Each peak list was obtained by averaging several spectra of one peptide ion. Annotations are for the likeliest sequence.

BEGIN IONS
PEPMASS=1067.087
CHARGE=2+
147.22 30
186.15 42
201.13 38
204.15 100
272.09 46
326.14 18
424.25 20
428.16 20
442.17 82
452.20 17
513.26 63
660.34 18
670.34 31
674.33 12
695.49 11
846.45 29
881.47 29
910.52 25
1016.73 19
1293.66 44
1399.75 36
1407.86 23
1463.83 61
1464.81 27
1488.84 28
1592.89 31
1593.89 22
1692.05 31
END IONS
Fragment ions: 147.22 -> y1, 186.15 -> y2-18, 204.15 -> y2, 424.25 -> b5-18, 442.17 -> b5, 513.26 -> a6, 670.34 -> b7, 846.45 -> y16^2+, 881.47 -> y8, 1293.66 -> y12, 1463.83 -> y14, 1464.81 -> y14 13C, 1488.84 -> b15, 1592.89 -> y15, 1593.89 -> y15 13C, 1692.05 -> y16
Top candidate: AVAAEVEGLNIANHVSQLIGK [very high]
Modifications: none
Explained intensity: 70%
Cleavages seen: 8 of 20

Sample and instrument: Organism(s): Zea mays. These are HCD spectra. The fragment scans are low resolution (about ±0.5 m/z).